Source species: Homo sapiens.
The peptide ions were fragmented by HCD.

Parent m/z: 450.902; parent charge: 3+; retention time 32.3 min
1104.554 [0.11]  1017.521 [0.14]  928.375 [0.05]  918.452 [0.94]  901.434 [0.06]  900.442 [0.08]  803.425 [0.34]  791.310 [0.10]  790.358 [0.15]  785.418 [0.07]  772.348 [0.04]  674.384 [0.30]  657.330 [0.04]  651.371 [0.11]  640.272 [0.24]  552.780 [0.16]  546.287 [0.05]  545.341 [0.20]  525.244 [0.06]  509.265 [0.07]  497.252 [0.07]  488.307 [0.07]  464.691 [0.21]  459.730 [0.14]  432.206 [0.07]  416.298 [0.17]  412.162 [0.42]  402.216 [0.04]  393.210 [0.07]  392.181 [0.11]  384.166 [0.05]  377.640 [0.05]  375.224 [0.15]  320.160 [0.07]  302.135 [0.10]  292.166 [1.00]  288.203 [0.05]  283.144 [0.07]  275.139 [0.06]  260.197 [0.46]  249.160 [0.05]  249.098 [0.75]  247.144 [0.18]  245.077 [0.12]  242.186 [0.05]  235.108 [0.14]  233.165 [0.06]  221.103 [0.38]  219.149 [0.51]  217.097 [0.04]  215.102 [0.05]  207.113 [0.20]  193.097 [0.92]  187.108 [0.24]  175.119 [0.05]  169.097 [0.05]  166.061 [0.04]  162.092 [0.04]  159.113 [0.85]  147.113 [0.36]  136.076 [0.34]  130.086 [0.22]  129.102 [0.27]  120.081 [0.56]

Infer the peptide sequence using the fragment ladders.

With m/z 450.902 and charge 3+, the precursor has a neutral mass of 1349.684 Da.

y series, C-terminal end first, starting from the mass of water plus a proton (19.018):
y1 147.113: +128.095 = K
y3 416.298: +269.185 = a gap (could be L/I + R, in either order)
y4 545.341: +129.043 = E
y5 674.384: +129.043 = E
y6 803.425: +129.041 = E
y7 918.452: +115.027 = D
y8 1017.521: +99.069 = V
y9 1104.554: +87.033 = S
What is left from the last y ion to MH+: 246.14 = a gap (could be F + V, in either order)

Sequence with mass gaps: [gap 246.14]SVDEEE[gap 269.185]K.

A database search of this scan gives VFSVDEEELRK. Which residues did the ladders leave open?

246.14: VF, 246.137 by calculation
269.185: LR, 269.185 by calculation
The peptide's calculated mass is 1349.683 Da.

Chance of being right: 0.98
Matched peaks: y1 +K = 147.11; y3 +LR = 416.30; y4 +E = 545.34; y5 +E = 674.38; y6 +E = 803.43; y6^2 = 402.22; y7 +D = 918.45; y7^2 = 459.73; y8 +V = 1017.52; y8^2 = 509.27; y9 +S = 1104.55; y9^2 = 552.78; b2 +VF = 247.14; y1-H2O = 129.10; y1-NH3 = 130.09; y6-H2O = 785.42; y6-H2O^2 = 393.21; y7-H2O = 900.44; y7-NH3 = 901.43; a2 = 219.15; internal-SVD = 302.14; F immonium = 120.08